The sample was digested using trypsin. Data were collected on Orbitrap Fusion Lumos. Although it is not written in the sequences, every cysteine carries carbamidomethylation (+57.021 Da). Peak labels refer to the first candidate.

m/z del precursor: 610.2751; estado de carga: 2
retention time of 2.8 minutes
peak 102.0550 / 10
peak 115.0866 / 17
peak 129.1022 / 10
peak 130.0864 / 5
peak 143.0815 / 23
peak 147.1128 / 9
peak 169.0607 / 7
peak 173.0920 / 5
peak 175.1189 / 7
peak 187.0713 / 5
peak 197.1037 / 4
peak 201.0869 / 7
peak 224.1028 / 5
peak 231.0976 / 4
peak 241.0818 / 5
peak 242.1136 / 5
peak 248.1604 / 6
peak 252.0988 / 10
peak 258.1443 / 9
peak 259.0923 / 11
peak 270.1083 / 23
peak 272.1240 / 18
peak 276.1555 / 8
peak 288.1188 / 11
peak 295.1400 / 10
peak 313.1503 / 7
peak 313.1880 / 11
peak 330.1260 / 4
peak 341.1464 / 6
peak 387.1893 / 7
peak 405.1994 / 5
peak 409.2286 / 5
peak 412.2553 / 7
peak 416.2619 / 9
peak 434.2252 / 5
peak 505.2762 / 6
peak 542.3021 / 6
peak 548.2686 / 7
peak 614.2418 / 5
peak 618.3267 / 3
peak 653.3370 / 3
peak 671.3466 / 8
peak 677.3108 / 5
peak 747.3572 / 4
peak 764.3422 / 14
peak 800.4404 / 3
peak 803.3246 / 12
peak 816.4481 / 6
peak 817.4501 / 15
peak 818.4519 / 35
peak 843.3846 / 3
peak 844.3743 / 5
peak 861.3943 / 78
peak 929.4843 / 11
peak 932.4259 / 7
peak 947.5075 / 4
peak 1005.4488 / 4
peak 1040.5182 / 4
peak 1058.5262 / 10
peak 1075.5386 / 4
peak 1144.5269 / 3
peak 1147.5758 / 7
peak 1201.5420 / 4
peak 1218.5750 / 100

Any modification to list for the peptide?
None to report.

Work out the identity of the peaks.
147.11 y1, 248.16 y2, 434.23 y4, 548.27 y5, 677.31 y6, 764.34 y7, 861.39 y8, 932.43 y9, 187.07 b2, 288.12 b3, 129.10 y1-H2O, 130.09 y1-NH3, 843.38 y8-H2O, 844.37 y8-NH3, 169.06 b2-H2O, 270.11 b3-H2O, 341.15 b4-H2O, 102.06 a1, 614.24 PSENGE internal

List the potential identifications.
EGTAPSENGETK
Assignment confidence: very strong